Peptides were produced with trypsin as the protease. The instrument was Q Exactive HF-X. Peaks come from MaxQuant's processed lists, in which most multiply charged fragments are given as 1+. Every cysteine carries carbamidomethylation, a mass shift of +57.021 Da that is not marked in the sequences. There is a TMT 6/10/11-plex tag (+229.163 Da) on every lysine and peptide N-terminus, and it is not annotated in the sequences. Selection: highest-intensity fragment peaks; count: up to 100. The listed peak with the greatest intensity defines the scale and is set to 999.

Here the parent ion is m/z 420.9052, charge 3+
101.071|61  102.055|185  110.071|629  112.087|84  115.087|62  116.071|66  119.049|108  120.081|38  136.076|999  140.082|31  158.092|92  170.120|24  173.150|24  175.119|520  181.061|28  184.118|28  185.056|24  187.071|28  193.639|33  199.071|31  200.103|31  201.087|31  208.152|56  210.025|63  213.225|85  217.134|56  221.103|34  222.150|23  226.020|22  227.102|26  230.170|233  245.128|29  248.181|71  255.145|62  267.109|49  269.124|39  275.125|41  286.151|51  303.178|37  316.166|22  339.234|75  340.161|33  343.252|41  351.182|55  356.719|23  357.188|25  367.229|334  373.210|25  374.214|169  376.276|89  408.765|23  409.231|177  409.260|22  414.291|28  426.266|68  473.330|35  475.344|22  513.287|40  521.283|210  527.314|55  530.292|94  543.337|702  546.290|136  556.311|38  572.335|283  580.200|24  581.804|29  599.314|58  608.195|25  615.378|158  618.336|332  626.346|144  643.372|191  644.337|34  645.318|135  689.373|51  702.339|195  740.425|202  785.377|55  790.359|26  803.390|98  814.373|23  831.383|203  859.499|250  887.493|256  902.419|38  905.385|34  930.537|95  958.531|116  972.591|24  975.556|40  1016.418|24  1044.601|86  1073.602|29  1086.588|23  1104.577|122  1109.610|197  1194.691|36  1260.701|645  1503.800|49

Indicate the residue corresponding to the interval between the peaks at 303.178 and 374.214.
Here the gap is 71.036, a match for alanine (A) with its residue mass of 71.037.

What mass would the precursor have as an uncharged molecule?
1259.694 Da, where the mass equals 3 times (m/z − 1.00728).

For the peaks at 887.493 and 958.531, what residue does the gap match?
A difference of 71.038 is observed; it matches alanine (A), residue mass 71.037.

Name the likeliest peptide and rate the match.
1. RGEAPFAQR (0.99)

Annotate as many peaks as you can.
- Imm-Q, 101.071
- Imm-E, 102.055
- Imm-R-NH3, 112.087
- Imm-F, 120.081
- y1-NH3, 158.092
- y1, 175.119
- b1^2, 193.639
- b2^2, 222.150
- cleaved tag, 230.170
- y2-NH3, 286.151
- y2, 303.178
- int(APF), 316.166
- y3-NH3, 357.188
- y3, 374.214
- b2-NH3, 426.266
- y4, 521.283
- b3, 572.335
- a4, 615.378
- y5, 618.336
- b4-NH3, 626.346
- b4, 643.372
- y6, 689.373
- b5, 740.425
- a6, 859.499
- b6, 887.493
- a7, 930.537
- b7, 958.531
- b8, 1086.588
- precursor, 1260.701

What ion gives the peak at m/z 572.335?
m/z 572.335, ion b3, the first 3 residues (RGE), charge 1+.

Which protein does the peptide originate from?
Cytochrome c oxidase assembly factor 3 homolog, mitochondrial (COA3, Q9Y2R0), residues 14 to 22.

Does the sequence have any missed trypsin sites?
Missed sites: 1, after R1.